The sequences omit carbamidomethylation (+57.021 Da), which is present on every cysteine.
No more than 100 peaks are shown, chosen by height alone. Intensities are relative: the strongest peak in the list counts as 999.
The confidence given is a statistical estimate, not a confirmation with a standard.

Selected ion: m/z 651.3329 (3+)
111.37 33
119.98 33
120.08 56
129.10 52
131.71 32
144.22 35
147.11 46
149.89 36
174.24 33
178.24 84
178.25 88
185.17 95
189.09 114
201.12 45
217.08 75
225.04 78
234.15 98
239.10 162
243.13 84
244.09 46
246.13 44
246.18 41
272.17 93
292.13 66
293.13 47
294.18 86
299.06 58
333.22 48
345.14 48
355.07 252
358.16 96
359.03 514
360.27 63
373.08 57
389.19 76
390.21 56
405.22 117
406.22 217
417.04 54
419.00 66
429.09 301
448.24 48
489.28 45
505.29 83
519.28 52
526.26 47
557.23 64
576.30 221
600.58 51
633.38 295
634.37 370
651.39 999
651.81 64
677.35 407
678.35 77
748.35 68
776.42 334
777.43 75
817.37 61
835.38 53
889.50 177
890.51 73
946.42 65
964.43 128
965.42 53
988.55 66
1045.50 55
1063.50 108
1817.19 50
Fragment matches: 120.08 imm. F, 129.10 y1-H2O, 147.11 y1, 189.09 a2, 217.08 b2, 234.15 y2, 244.09 GAD internal, 333.22 y3, 448.24 y4, 489.28 VFLE internal, 519.28 y5, 557.23 b6-H2O, 576.30 y6, 677.35 y7, 678.35 y7 M+1, 776.42 y8, 777.43 y8 M+1, 817.37 b8-H2O, 835.38 b8, 889.50 y9, 946.42 b9-H2O, 964.43 b9, 1045.50 b10-H2O, 1063.50 b10
Match: SEN(deam)GSVFLEVIVTGADVSK
ID confidence: 0.90
PTMs: deamidation on N3
Molecular formula: C85H138N20O32
Intensity explained: 32%
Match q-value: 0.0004
From protein: Ig-like domain-containing protein (zig-12, Q21465)
Organism: Caenorhabditis elegans
Observed mass: 1950.977 Da
Stretches of unproven order: S1-E2, N3-L8

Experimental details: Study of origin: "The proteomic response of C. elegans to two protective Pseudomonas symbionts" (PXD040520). The sample material stems from Caenorhabditis elegans. About 1,500 worms per replicate were lysed with SDS/guanidinium buffer, sonicated with glass beads, reduced, alkylated and digested by SP3. Label-free DDA HCD nanoLC-MS/MS used a 2 h gradient on a 50 cm C18 column with an Orbitrap Fusion Lumos. Sample details: material: whole body; genotype: wild type; treatment: Pseudomonas lurida MYb11; time: 12 h post L4 (young adult); medium: peptone-free medium plates. Digestion protease: trypsin. MS/MS on Orbitrap Fusion Lumos, fragmentation by HCD.